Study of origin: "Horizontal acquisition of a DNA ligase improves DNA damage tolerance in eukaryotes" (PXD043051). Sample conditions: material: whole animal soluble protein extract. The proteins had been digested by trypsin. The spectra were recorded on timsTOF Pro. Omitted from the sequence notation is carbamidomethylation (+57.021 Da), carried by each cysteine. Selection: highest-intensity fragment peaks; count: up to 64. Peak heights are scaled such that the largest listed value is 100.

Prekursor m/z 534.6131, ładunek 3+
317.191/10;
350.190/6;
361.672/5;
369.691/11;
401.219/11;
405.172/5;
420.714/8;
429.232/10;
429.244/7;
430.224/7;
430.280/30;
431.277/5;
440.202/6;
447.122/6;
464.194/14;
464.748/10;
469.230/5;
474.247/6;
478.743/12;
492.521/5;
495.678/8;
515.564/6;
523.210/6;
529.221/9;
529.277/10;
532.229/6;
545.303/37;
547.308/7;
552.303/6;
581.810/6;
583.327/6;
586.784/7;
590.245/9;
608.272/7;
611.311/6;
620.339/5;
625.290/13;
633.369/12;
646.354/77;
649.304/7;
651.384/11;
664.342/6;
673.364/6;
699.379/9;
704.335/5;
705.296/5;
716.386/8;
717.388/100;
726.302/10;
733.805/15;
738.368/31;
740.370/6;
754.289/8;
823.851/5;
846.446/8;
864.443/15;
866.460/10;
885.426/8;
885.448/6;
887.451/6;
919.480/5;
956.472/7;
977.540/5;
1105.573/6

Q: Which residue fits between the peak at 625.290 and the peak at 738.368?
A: For a gap of 113.078, the match is leucine or isoleucine (L/I), with residue mass 113.084.

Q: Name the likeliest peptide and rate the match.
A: KQHACLFATDIAAR
P(correct): 99%

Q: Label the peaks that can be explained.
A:
  317.19 y3
  430.28 y4
  545.30 y5
  646.35 y6
  717.39 y7
  864.44 y8
  977.54 y9
  625.29 b5
  738.37 b6
  369.69 b6²⁺
  885.45 b7
  956.47 b8
  478.74 b8²⁺
  586.78 b10²⁺
  699.38 y7-H2O
  350.19 y7-H2O²⁺
  846.45 y8-H2O
  664.34 y12-H2O²⁺
  608.27 b5-NH3

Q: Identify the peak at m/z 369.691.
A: Ion: b6²⁺. m/z: 369.691. Corresponds to the first 6 residues (KQHACL), charge 2+.

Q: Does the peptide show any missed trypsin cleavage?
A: The number of missed sites is 1: after K1.

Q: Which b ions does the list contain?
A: b5, b6, b7, b8 and b10.